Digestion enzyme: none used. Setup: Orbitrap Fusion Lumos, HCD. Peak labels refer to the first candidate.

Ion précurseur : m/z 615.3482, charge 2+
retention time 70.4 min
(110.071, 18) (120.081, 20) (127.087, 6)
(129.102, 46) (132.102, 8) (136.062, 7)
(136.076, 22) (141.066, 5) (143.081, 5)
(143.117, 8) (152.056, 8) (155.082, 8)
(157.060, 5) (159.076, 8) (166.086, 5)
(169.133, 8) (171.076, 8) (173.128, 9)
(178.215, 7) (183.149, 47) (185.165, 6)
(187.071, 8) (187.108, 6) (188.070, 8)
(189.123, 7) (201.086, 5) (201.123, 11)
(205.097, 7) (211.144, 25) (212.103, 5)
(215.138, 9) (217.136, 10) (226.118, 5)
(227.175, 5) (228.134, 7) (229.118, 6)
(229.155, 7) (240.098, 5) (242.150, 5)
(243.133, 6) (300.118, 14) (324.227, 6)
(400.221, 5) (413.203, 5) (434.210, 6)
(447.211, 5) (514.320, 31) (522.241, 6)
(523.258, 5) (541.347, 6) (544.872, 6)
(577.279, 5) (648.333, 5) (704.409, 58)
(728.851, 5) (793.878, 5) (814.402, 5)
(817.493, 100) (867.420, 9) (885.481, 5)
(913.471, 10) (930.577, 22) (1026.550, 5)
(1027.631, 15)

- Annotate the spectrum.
  189.123  y2
541.347  y5
704.409  y6
817.493  y7
930.577  y8
1027.631  y9
514.320  y9++
300.118  b3
413.203  b4
324.227  int(PIL)
136.076  imm Y

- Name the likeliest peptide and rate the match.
  SDPILYRPVAV
Posterior probability: 99%

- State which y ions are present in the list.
  y2, y5, y6, y7, y8 and y9.

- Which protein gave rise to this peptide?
  Pyruvate kinase PKM (PKM, P14618), residues 100 to 110.